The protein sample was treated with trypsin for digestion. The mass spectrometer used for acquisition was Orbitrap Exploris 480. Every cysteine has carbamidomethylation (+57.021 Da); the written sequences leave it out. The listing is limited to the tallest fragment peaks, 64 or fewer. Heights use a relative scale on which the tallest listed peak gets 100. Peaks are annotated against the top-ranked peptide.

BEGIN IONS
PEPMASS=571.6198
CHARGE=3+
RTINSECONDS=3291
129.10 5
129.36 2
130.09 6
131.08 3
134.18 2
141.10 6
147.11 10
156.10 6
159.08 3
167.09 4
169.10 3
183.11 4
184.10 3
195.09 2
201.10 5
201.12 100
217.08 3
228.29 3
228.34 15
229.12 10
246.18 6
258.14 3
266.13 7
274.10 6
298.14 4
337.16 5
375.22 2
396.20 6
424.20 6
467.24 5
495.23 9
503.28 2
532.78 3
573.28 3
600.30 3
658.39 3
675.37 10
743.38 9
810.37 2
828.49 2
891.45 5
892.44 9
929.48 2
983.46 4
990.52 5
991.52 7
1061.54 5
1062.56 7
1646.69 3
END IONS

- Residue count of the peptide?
  17 residues in total.

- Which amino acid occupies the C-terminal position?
  That is lysine (K).

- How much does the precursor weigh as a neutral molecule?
  It is 1711.838 Da, since (m/z − 1.00728) × 3 gives that value.

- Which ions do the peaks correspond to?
  y1 = 147.11, y2 = 246.18, y3 = 375.22, y4 = 503.28, y6 = 675.37, y8 = 891.45, y9 = 990.52, y10 = 1061.54, b2 = 229.12, y1-H2O = 129.10, y1-NH3 = 130.09, b3-H2O = 298.14, a2 = 201.12, internal-SA-CO = 131.08, internal-SA = 159.08, internal-GH-CO = 167.09, internal-GH = 195.09, internal-TD = 217.08, internal-AGH = 266.13, internal-AAGH = 337.16

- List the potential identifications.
  DISAAGHAVTDTAQEVK
Confidence: secure

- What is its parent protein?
  Entericidin B membrane lipoprotein (NCTC10529_02022, A0AAX2J687), residues 27 to 43.

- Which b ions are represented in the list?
  b2.

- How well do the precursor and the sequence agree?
  theoretical_mz=571.6198; error=-0.1 ppm.

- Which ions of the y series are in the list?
  y1, y2, y3, y4, y6, y8, y9 and y10.